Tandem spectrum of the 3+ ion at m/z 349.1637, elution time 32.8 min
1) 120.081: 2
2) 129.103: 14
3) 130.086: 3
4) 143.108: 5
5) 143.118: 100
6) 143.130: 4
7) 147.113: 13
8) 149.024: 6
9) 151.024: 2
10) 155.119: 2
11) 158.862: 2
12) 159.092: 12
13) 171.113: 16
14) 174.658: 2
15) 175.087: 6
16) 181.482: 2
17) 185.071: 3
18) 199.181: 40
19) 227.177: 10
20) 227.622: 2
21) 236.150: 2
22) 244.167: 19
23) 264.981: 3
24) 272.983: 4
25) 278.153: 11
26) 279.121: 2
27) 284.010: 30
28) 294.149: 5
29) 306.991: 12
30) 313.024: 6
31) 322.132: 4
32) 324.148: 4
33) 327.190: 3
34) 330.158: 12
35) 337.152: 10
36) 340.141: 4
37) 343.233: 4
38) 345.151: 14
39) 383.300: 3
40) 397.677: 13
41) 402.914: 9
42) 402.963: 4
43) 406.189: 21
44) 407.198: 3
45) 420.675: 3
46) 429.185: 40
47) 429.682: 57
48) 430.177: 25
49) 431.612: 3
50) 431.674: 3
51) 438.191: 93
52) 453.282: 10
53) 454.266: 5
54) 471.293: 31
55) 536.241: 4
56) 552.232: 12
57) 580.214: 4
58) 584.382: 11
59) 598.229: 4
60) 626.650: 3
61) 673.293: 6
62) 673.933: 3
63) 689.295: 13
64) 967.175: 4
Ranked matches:
1. GLWHEEM[+15.9949]K - near certain
Modified residues: oxidation on M7 | Mass error: -0.6 ppm
Labelled peaks: 129.103 is y1-H2O, 130.086 is y1-NH3, 143.118 is a2, 147.113 is y1, 159.092 is immonium W, 171.113 is b2, 294.149 is y2, 324.148 is int WH, 330.158 is y7³⁺, 345.151 is y5²⁺, 406.189 is y6-CH4SO²⁺, 429.185 is y6-H2O²⁺, 438.191 is y6²⁺, 552.232 is y4, 689.295 is y5

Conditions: The analysed material came from Homo sapiens. The proteins had been digested by trypsin. MS2 fragmentation method: HCD.